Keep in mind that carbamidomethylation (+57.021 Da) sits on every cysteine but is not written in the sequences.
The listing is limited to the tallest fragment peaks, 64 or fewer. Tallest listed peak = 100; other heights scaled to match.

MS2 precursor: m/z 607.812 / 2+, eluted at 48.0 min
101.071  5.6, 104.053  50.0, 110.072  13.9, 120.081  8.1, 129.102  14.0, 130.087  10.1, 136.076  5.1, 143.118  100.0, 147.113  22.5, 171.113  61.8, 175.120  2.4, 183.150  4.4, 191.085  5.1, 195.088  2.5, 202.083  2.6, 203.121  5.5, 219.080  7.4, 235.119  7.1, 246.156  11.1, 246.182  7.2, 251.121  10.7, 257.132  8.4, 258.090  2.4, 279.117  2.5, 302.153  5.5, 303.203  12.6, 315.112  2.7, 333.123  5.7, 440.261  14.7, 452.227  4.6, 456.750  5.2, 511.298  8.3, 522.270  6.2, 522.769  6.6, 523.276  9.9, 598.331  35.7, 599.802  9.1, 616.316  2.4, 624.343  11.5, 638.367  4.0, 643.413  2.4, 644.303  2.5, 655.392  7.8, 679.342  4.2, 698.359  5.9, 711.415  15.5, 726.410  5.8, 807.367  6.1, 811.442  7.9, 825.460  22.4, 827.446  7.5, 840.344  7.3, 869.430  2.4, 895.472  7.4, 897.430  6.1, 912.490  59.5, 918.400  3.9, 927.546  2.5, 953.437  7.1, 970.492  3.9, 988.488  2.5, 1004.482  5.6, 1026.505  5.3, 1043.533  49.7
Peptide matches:
1. AVMSNLSAHGVK with an M+1 precursor (fairly high, 90%)
Chemical formula: C51H88N16O16S; Calculated mass: 1212.6285 Da; Cleavages seen: 10 of 11; Protein match: Stalled ribosome sensor GCN1 (GCN1, Q92616); Protein positions: 1485-1496; Order not fixed by the main ion series: A1-V2
Ions assigned: immonium M = 104.053, immonium H = 110.072, y1-H2O+ = 129.102, y1-NH3+ = 130.087, a2+ = 143.118, y1+ = 147.113, b2+ = 171.113, internal-MS-CO = 191.085, internal-HG = 195.088, internal-SN = 202.083, internal-MS = 219.080, y2+ = 246.182, b3+ = 302.153, y3+ = 303.203, internal-MSN-H2O = 315.112, internal-MSN = 333.123, y4+ = 440.261, y9++ = 456.750, y5+ = 511.298, y10++ = 522.270, y10++ 13C = 522.769, y6+ = 598.331, b6+ = 616.316, y7+ = 711.415, y8+ = 825.460, y9-NH3+ = 895.472, y9+ = 912.490, y10-NH3+ = 1026.505, y10+ = 1043.533

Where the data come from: The sample was sourced from Homo sapiens. Sample conditions: strain: MCF7; material: cell line. Protein digestion was performed with trypsin. Fragmentation by HCD.